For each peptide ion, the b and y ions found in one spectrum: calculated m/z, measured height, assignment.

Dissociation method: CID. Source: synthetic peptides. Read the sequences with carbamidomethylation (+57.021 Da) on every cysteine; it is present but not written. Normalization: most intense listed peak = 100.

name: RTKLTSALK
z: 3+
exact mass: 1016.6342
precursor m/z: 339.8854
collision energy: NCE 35
Ion m/z | int | Ion
436.272 | 100 | b_8^2
418.266 | 44 | y_4
386.251 | 33 | b_3
250.171 | 30 | b_4^2
519.314 | 30 | y_5
129.582 | 22 | b_2^2
331.234 | 22 | y_3
147.113 | 19 | y_1
431.274 | 19 | y_8^2
260.197 | 11 | y_2
316.703 | 11 | y_6^2
300.695 | 7 | b_5^2
499.335 | 7 | b_4
258.156 | 4 | b_2
379.730 | 4 | b_7^2

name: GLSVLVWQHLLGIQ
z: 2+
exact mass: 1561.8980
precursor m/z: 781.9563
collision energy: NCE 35
Ion m/z | int | Ion
1246.731 | 100 | b_11
708.922 | 62 | b_13^2
1416.836 | 55 | b_13
652.380 | 44 | b_12^2
994.547 | 39 | y_8
653.388 | 35 | y_11^2
1303.752 | 33 | b_12
1133.647 | 21 | b_10
317.182 | 20 | y_3
623.869 | 19 | b_11^2
680.409 | 15 | y_6
1093.615 | 14 | y_9
569.366 | 9 | b_6
808.468 | 9 | y_7
430.266 | 7 | y_4
567.327 | 7 | b_10^2
1020.562 | 6 | b_9
1206.699 | 6 | y_10
883.504 | 5 | b_8
260.160 | 4 | y_2
470.297 | 4 | b_5
510.785 | 3 | b_9^2
755.445 | 3 | b_7
543.350 | 2 | y_5
1305.768 | 2 | y_11
357.213 | 1 | b_4
603.853 | 1 | y_10^2

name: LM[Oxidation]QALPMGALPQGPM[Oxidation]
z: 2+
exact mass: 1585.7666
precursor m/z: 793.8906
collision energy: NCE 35
Ion m/z | int | Ion
1014.475 | 100 | y_10
545.239 | 70 | y_5
1042.542 | 57 | b_10
573.307 | 51 | b_5
658.323 | 33 | y_6
929.458 | 27 | b_9
1267.654 | 15 | b_12
729.360 | 11 | y_7
786.381 | 10 | y_8
1324.675 | 7 | b_13
460.222 | 6 | b_4
1127.559 | 6 | y_11
320.127 | 5 | y_3
1421.728 | 4 | b_14
263.106 | 3 | y_2
670.359 | 3 | b_6
858.421 | 3 | b_8
389.185 | 2 | b_3
801.400 | 2 | b_7
917.422 | 2 | y_9
1139.595 | 2 | b_11
1198.596 | 1 | y_12
1326.654 | 1 | y_13

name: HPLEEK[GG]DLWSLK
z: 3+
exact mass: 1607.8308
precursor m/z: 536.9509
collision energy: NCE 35
Ion m/z | int | Ion
736.393 | 100 | y_11^2
761.419 | 46 | y_6
646.392 | 43 | y_5
347.229 | 34 | y_3
424.717 | 25 | b_6^2
502.282 | 24 | y_7^2
482.230 | 19 | b_7^2
631.325 | 19 | y_9^2
235.119 | 17 | b_2
477.246 | 16 | b_4
687.867 | 16 | y_10^2
606.288 | 15 | b_5
260.197 | 14 | y_2
675.328 | 11 | b_10^2
731.870 | 9 | b_11^2
348.203 | 8 | b_3
566.803 | 5 | y_8^2
848.426 | 4 | b_6
381.213 | 3 | y_6^2
323.700 | 2 | y_5^2
963.453 | 2 | b_7
174.605 | 1 | b_3^2
239.126 | 1 | b_4^2
1003.557 | 1 | y_7
1076.537 | 1 | b_8
1261.642 | 1 | y_9